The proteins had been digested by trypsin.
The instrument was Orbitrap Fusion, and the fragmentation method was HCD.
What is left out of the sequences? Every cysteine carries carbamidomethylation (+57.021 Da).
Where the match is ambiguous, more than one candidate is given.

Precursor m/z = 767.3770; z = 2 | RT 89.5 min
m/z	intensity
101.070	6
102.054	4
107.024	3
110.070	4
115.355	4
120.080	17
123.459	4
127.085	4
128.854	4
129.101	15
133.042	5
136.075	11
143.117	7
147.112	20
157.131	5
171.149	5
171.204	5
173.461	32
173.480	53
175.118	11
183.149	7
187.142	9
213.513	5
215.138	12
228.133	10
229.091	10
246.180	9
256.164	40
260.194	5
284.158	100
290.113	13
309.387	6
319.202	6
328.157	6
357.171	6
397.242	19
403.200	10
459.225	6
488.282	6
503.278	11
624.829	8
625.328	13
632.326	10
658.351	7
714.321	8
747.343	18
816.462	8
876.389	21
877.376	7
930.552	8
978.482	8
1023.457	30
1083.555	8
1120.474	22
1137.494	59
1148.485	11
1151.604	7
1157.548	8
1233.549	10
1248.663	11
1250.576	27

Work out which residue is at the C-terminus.
K (lysine).

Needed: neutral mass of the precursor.
1532.739 Da, obtained as 2 × (m/z − 1.00728).

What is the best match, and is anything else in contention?
  [Acetyl]-AGLINFEDEQEVK (prob. 0.99)

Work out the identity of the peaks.
- 101.070: imm(Q)
- 102.054: imm(E)
- 120.080: imm(F)
- 129.101: y1-18
- 147.112: y1
- 228.133: int IN
- 246.180: y2
- 256.164: a3
- 284.158: b3
- 397.242: b4
- 488.282: int LINF
- 503.278: y4
- 632.326: y5
- 658.351: b6
- 747.343: y6
- 876.389: y7
- 1023.457: y8
- 1120.474: y9-17
- 1137.494: y9
- 1233.549: y10-17
- 1250.576: y10

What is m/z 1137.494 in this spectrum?
The peak at m/z 1137.494 is assigned to y9, which represents the last 9 residues (NFEDEQEVK), charge 1+.

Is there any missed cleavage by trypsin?
None present.